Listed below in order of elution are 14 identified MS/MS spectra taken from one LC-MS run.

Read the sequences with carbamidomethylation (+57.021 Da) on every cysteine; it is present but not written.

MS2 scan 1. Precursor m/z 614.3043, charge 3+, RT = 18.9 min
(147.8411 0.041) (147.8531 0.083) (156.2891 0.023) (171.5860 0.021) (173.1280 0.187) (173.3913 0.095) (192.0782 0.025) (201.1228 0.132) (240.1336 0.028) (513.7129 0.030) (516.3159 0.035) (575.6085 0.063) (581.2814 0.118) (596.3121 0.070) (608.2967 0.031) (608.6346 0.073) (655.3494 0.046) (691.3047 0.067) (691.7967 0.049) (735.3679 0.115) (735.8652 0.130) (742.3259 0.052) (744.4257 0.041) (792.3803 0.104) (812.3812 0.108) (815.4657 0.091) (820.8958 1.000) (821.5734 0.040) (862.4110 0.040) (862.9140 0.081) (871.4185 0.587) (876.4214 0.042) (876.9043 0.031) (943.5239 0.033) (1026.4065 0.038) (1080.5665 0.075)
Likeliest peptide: VTGNCTQHQAEVANAIK
Conf.: 99%
PTMs: only the fixed ones
Matched intensity: 82%
Backbone bonds with an ion: 10 of 16
Source protein: Small ribosomal subunit protein bS18 (rpsR, A0A0D8FV83)
Residues: 60-76
Peak annotations: 516.32 [y5]; 744.43 [y7]; 815.47 [y8]; 943.52 [y9]; 1080.57 [y10]; 655.35 [y12^2]; 735.37 [y13^2]; 792.38 [y14^2]; 820.90 [y15^2]; 871.42 [y16^2]; 581.28 [y16^3]; 201.12 [b2]; 596.31 [y11-NH3^2]; 812.38 [y15-NH3^2]; 862.41 [y16-H2O^2]; 862.91 [y16-NH3^2]; 240.13 [b3-H2O]; 173.13 [a2]; 608.30 [precursor-H2O^3]; 608.63 [precursor-NH3^3]; 735.87 [y13^2 13C]

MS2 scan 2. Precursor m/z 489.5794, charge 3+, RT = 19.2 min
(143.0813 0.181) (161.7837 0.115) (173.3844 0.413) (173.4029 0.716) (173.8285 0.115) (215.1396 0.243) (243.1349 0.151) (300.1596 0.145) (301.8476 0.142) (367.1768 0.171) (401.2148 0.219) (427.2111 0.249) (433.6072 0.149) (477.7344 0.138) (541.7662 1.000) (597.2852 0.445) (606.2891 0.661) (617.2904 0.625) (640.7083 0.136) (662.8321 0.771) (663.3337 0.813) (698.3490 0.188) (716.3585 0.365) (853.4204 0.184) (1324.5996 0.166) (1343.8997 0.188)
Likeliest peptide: AALEGATHVSEPER
Conf.: 99%
PTMs: none
Matched intensity: 72%
Backbone bonds with an ion: 9 of 13
Source protein: Exodeoxyribonuclease III (xthA, A0A0D8FS58)
Residues: 157-170
Peak annotations: 401.21 [y3]; 617.29 [y5]; 716.36 [y6]; 853.42 [y7]; 427.21 [y7^2]; 477.73 [y8^2]; 541.77 [y10^2]; 606.29 [y11^2]; 662.83 [y12^2]; 698.35 [y13^2]; 143.08 [b2]; 597.29 [y11-H2O^2]; 215.14 [LE-CO internal]; 243.13 [LE internal]; 663.33 [y12^2 13C]

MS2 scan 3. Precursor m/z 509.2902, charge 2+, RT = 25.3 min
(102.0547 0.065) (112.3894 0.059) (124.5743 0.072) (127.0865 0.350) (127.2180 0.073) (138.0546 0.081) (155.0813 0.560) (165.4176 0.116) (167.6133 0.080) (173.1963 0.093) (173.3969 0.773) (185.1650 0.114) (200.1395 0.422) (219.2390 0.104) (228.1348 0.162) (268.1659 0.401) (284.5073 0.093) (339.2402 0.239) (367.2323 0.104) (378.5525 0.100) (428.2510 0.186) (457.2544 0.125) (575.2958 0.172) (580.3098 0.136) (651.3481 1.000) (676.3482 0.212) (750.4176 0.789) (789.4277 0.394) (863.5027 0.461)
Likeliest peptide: GPLVAQSFAK
Conf.: 90%
PTMs: none
Matched intensity: 59%
Backbone bonds with an ion: 4 of 9
Source protein: enoyl-CoA hydratase (echA82, A0A0D8FW71)
Residues: 197-206
Peak annotations: 580.31 [y5]; 651.35 [y6]; 750.42 [y7]; 863.50 [y8]; 155.08 [b2]; 268.17 [b3]; 367.23 [b4]; 200.14 [y2-H2O]; 127.09 [a2]; 339.24 [a4]

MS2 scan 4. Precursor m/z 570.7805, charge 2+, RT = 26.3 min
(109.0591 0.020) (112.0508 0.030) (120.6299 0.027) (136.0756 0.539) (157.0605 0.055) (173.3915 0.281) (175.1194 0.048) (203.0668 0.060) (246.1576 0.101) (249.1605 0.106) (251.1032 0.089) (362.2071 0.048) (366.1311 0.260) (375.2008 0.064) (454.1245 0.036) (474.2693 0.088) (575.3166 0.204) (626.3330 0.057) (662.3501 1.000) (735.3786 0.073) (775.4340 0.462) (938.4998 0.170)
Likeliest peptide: SDYLSTVEAR
Conf.: 99%
PTMs: none
Matched intensity: 78%
Backbone bonds with an ion: 8 of 9
Source protein: NADH-quinone oxidoreductase subunit 5 (nqo5, A0A0D8FWJ9)
Residues: 14-23
Peak annotations: 175.12 [y1]; 246.16 [y2]; 375.20 [y3]; 474.27 [y4]; 575.32 [y5]; 662.35 [y6]; 775.43 [y7]; 938.50 [y8]; 203.07 [b2]; 366.13 [b3]; 136.08 [immonium Y]

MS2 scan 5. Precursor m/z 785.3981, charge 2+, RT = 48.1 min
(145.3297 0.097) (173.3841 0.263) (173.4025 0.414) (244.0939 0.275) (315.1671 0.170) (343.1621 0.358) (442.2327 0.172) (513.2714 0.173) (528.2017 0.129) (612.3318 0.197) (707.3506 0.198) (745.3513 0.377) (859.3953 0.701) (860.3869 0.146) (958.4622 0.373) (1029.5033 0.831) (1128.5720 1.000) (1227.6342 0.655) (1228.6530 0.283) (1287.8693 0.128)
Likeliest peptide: DAGVVVAVNPTEAGDR
Conf.: 90%
PTMs: none
Matched intensity: 74%
Backbone bonds with an ion: 7 of 15
Source protein: Succinate--CoA ligase [ADP-forming] subunit alpha (sucD, A0A0D8FSZ0)
Residues: 271-286
Peak annotations: 745.35 [y7]; 859.40 [y8]; 958.46 [y9]; 1029.50 [y10]; 1128.57 [y11]; 1227.63 [y12]; 244.09 [b3]; 343.16 [b4]; 442.23 [b5]; 612.33 [b7]; 315.17 [a4]

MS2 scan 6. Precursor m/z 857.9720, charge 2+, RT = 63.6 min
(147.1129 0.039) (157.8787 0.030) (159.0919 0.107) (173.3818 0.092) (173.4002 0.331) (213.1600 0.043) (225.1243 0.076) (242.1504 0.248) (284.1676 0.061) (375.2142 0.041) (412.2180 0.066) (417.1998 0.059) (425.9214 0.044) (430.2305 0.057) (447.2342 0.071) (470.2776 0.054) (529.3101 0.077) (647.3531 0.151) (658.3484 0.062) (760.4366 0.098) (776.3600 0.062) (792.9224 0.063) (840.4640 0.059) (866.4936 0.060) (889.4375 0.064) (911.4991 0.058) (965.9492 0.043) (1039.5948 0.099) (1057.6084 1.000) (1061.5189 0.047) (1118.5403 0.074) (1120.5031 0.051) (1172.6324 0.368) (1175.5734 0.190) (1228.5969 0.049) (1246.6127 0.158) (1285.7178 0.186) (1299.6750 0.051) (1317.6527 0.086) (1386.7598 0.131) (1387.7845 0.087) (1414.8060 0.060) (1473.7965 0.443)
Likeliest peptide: IQSTLDPSLISLYHK
Conf.: 99%
PTMs: none
Matched intensity: 62%
Backbone bonds with an ion: 9 of 14
Source protein: Bacterial membrane protein YfhO (FEAC_03120, A0A0D8FXK0)
Residues: 583-597
Peak annotations: 147.11 [y1]; 447.23 [y3]; 647.35 [y5]; 760.44 [y6]; 1057.61 [y9]; 529.31 [y9^2]; 1172.63 [y10]; 1285.72 [y11]; 1386.76 [y12]; 1473.80 [y13]; 242.15 [b2]; 430.23 [b4]; 658.35 [b6]; 1039.59 [y9-H2O]; 792.92 [y14-NH3^2]; 225.12 [b2-NH3]; 412.22 [b4-H2O]; 417.20 [STLD internal]

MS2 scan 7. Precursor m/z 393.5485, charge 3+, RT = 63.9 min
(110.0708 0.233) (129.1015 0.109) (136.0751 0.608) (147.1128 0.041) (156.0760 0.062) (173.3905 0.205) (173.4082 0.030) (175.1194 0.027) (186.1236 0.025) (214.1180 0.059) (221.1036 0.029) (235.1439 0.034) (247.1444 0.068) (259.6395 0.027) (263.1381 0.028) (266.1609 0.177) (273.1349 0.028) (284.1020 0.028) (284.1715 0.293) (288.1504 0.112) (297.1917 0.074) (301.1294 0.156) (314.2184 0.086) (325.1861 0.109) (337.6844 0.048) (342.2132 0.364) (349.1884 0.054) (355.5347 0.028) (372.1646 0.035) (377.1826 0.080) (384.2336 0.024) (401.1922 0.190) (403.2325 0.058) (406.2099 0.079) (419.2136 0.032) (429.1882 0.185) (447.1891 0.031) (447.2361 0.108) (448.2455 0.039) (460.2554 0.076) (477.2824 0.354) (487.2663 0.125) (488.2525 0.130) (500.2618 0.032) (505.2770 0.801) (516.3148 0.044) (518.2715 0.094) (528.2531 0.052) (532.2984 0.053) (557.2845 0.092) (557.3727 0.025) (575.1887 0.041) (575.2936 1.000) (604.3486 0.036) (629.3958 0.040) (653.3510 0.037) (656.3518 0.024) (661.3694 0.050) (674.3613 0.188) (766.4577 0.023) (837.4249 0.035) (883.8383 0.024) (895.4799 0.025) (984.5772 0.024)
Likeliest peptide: KGGVYVGAYHK
Conf.: 99%
PTMs: none
Matched intensity: 78%
Backbone bonds with an ion: 8 of 10
Source protein: Leucine-specific-binding protein (livK, A0A0D8FQH3)
Residues: 76-86
Peak annotations: 147.11 [y1]; 284.17 [y2]; 447.24 [y3]; 518.27 [y4]; 259.64 [y4^2]; 575.29 [y5]; 288.15 [y5^2]; 674.36 [y6]; 337.68 [y6^2]; 837.42 [y7]; 419.21 [y7^2]; 186.12 [b2]; 342.21 [b4]; 505.28 [b5]; 604.35 [b6]; 661.37 [b7]; 129.10 [y1-H2O]; 266.16 [y2-H2O]; 500.26 [y4-H2O]; 325.19 [b4-NH3]; 487.27 [b5-H2O]; 488.25 [b5-NH3]; 314.22 [a4]; 477.28 [a5]; 214.12 [GGV internal]; 235.14 [VY-CO internal]; 263.14 [VY internal]; 273.13 [YH-CO internal]; 301.13 [YH internal]; 372.16 [AYH internal]; 377.18 [GGVY internal]; 429.19 [GAYH internal]; 110.07 [immonium H]; 136.08 [immonium Y]
Probable co-eluting peptide: LPAEHLLVER [z=3] - 175.12 [y1]; 403.23 [y3]; 516.31 [y4]; 629.40 [y5]; 766.46 [y6]

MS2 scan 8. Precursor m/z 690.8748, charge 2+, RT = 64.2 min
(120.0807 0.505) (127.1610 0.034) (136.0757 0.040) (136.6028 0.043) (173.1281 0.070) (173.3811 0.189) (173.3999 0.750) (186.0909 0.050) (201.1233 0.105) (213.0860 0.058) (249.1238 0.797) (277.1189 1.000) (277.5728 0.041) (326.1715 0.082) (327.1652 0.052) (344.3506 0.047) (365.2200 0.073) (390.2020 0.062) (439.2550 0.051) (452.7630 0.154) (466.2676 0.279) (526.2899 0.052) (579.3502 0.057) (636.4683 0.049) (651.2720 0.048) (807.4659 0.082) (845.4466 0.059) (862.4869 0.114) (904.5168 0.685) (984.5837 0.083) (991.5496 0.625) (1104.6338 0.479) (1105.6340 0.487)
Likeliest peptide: FEISPDLITFAK
Conf.: 99%
PTMs: none
Matched intensity: 76%
Backbone bonds with an ion: 7 of 11
Source protein: L-lysine--8-amino-7-oxononanoate transaminase (bioK2, A0A0D8FS89)
Residues: 245-256
Peak annotations: 365.22 [y3]; 466.27 [y4]; 579.35 [y5]; 807.47 [y7]; 904.52 [y8]; 452.76 [y8^2]; 991.55 [y9]; 1104.63 [y10]; 277.12 [b2]; 390.20 [b3]; 201.12 [y2-NH3]; 249.12 [a2]; 213.09 [PD internal]; 326.17 [PDL internal]; 439.26 [PDLI internal]; 120.08 [immonium F]; 1105.63 [y10 13C]

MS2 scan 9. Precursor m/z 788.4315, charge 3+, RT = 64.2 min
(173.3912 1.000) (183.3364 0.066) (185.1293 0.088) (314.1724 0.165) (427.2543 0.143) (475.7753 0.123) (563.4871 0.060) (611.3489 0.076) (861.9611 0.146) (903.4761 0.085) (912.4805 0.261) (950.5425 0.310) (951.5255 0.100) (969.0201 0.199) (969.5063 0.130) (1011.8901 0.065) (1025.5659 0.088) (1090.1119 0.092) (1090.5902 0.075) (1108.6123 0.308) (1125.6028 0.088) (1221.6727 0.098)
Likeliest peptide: IAELLTESGDLLGTPTAVQHAVK
Conf.: 90%
PTMs: none
Matched intensity: 57%
Backbone bonds with an ion: 9 of 22
Source protein: Valine--tRNA ligase (valS, A0A0D8FVX9)
Residues: 357-379
Peak annotations: 950.54 [y9]; 475.78 [y9^2]; 1108.61 [y11]; 611.35 [y12^2]; 861.96 [y17^2]; 912.48 [y18^2]; 969.02 [y19^2]; 1025.57 [y20^2]; 1125.60 [y22^2]; 185.13 [b2]; 314.17 [b3]; 427.25 [b4]; 1090.59 [y11-H2O]; 903.48 [y18-H2O^2]

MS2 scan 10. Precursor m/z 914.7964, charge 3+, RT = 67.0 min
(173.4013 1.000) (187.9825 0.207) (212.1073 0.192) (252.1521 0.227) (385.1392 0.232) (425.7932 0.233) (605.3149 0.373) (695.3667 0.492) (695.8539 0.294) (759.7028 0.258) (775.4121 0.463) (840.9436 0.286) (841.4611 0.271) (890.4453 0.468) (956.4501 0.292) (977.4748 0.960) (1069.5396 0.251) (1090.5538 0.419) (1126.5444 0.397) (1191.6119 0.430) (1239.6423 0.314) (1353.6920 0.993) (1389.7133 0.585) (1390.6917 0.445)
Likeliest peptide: VDNHTFLELGLNPTTLSDGLMAEVR
Conf.: 90%
PTMs: none
Matched intensity: 64%
Backbone bonds with an ion: 11 of 24
Source protein: NAD dependent epimerase/dehydratase family protein (FEAC_10160, A0A0D8FYD1)
Residues: 313-337
Peak annotations: 605.31 [y5]; 775.41 [y7]; 890.45 [y8]; 977.47 [y9]; 1090.55 [y10]; 1191.61 [y11]; 1389.71 [y13]; 695.37 [y13^2]; 956.45 [b8]; 1069.54 [b9]; 1126.54 [b10]; 1239.64 [b11]; 1353.69 [b12]

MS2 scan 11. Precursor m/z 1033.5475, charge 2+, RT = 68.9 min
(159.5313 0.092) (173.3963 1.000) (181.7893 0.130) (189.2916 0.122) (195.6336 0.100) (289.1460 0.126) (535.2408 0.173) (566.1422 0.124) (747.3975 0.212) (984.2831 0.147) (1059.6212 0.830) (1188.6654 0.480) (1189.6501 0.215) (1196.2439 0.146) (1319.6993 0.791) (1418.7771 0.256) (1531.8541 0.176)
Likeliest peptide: EYLELVMEPELSVVLFR
Conf.: 90%
PTMs: none
Matched intensity: 57%
Backbone bonds with an ion: 5 of 16
Source protein: L-2,4-diaminobutyrate decarboxylase (ddc, A0A0D8FQK6)
Residues: 379-395
Peak annotations: 1059.62 [y9]; 1188.67 [y10]; 1319.70 [y11]; 1418.78 [y12]; 1531.85 [y13]; 535.24 [b4]; 747.40 [b6]

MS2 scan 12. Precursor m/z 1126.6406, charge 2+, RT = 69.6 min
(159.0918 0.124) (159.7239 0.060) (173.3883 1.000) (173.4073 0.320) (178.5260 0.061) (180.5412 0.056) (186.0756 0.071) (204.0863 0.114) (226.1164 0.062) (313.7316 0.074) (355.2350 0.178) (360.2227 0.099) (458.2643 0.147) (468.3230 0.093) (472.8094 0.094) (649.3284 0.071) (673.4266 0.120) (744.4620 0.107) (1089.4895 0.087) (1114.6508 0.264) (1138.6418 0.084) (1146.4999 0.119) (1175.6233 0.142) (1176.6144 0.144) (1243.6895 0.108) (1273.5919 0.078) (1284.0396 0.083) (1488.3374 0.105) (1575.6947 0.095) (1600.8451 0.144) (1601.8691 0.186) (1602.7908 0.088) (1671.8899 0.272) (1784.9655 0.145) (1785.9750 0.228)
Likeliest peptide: QLLIIAEDLEGEALATLVVNK
Conf.: 90%
PTMs: none
Matched intensity: 35%
Backbone bonds with an ion: 9 of 20
Source protein: Chaperonin GroEL (groEL2, A0A0D8FX83)
Residues: 244-264
Peak annotations: 360.22 [y3]; 673.43 [y6]; 744.46 [y7]; 1114.65 [y11]; 1243.69 [y12]; 1600.85 [y15]; 1671.89 [y16]; 1784.97 [y17]; 355.24 [b3]; 468.32 [b4]; 1138.64 [b10]; 1785.98 [y17 13C]

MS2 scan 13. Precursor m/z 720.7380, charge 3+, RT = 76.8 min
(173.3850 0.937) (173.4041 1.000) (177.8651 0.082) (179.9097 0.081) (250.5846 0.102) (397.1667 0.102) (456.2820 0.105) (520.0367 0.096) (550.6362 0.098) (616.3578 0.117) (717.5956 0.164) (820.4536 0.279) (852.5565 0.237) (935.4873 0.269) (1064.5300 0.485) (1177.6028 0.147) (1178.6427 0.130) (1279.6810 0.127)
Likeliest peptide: LGLTAIVLAMIEDGFLQDLK
Conf.: 90%
PTMs: none
Matched intensity: 36%
Backbone bonds with an ion: 7 of 19
Source protein: Depupylase (dop, A0A0D8FXJ8)
Residues: 256-275
Peak annotations: 616.36 [y5]; 820.45 [y7]; 935.49 [y8]; 1064.53 [y9]; 1177.60 [y10]; 456.28 [b5]; 852.56 [b9]

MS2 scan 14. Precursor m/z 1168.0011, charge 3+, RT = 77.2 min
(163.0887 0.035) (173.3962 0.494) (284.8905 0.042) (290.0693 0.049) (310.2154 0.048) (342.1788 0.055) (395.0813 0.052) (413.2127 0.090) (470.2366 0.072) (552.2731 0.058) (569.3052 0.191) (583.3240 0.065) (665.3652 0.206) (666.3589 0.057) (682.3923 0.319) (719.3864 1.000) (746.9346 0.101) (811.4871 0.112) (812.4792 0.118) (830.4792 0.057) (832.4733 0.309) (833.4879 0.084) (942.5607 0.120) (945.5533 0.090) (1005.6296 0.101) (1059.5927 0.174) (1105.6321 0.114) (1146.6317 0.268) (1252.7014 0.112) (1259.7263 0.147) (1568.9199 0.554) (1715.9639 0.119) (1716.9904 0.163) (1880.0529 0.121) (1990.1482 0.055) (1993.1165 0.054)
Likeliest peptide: VNQAGVIPIIFASSILYFPVLLSNIIPVNSFR
Conf.: 90%
PTMs: none
Matched intensity: 62%
Backbone bonds with an ion: 12 of 31
Source protein: Protein translocase subunit SecY (secY, A0A0D8FYR4)
Residues: 267-298
Peak annotations: 719.39 [y6]; 832.47 [y7]; 945.55 [y8]; 1059.59 [y9]; 1146.63 [y10]; 1259.73 [y11]; 1568.92 [y14]; 342.18 [b3]; 413.21 [b4]; 470.24 [b5]; 569.31 [b6]; 682.39 [b7]; 552.27 [b6-NH3]; 665.37 [b7-NH3]; 310.22 [VIP internal]

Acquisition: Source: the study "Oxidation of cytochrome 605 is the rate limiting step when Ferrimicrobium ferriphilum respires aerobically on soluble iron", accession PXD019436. The analysed material came from Ferrimicrobium acidiphilum DSM 19497. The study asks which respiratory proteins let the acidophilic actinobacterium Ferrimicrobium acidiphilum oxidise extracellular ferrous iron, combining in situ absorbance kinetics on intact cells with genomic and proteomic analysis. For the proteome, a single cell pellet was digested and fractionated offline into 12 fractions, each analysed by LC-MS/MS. Sample conditions: run type: fraction series; strain: DSM 19497; material: cells; fraction: basic reverse phase fraction 01. Peptides were produced with trypsin as the protease. Which instrument and fragmentation? Orbitrap Fusion and HCD.